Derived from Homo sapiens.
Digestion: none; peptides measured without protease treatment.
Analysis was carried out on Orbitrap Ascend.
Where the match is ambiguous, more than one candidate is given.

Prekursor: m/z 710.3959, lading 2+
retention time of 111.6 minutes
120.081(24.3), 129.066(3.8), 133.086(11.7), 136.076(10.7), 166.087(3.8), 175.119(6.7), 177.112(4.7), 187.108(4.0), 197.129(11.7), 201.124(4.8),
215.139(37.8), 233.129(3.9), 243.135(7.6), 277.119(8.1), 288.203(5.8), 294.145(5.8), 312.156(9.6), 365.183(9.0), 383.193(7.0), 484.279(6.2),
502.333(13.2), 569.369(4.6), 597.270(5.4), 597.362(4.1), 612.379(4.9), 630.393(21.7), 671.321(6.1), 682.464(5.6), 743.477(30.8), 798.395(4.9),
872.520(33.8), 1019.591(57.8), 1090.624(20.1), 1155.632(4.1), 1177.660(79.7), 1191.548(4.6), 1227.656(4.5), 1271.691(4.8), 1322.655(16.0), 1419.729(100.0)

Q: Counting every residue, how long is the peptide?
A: Number of residues: 12.

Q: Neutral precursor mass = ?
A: Computed: 1418.777 Da. Method: (m/z − 1.00728) × 2.

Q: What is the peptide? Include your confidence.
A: EISAFELQTILR - 0.99

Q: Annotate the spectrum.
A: 120.081 (Imm-F), 175.119 (y_1), 201.124 (internal IS), 215.139 (a_2), 243.135 (b_2), 277.119 (internal FE), 288.203 (y_2), 312.156 (b_3-H2O), 383.193 (b_4-H2O), 502.333 (y_4), 612.379 (y_5-H2O), 630.393 (y_5), 743.477 (y_6), 872.520 (y_7), 1019.591 (y_8), 1090.624 (y_9), 1177.660 (y_10), 1227.656 (b_11-H2O)